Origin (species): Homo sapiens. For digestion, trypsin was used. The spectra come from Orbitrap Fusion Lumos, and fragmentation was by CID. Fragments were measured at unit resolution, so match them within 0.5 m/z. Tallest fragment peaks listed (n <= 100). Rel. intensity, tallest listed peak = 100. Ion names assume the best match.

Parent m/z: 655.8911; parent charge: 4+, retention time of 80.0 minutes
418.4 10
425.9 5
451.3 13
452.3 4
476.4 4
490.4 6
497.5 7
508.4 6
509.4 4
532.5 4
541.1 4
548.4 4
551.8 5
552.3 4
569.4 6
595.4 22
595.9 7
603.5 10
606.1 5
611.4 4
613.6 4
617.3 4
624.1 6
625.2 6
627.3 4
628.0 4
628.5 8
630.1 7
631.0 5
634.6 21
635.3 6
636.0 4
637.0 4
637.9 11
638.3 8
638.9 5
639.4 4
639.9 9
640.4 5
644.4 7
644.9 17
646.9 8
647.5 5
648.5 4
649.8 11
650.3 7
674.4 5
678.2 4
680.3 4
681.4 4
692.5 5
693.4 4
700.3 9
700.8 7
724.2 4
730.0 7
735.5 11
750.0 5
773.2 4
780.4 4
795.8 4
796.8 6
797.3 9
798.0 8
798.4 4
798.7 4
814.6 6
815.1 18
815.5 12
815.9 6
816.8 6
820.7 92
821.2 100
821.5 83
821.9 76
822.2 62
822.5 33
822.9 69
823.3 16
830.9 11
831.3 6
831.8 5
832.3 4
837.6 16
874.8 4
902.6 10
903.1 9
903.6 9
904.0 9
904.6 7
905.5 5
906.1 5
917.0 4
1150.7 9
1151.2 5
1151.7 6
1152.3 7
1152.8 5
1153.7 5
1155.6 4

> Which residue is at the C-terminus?
Lysine, symbol K.

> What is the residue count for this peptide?
Peptide length = 15 residues.

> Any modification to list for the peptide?
Yes; a TMTpro tag on the N-terminus, a TMTpro tag on K2 and a TMTpro tag on K15.

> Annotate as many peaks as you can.
b1	418.4
y1	451.3
y1 M+1	452.3
b7++	700.3
y14+++	735.5
y5	837.6

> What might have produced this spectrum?
(tmtpro)-LK(tmtpro)ETGYVVERPSTTK(tmtpro) [confident, 99%]

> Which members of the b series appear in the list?
b1 and b7.

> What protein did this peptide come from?
Bcl-2-associated transcription factor 1 (BCLAF1, Q9NYF8), residues 461 to 475.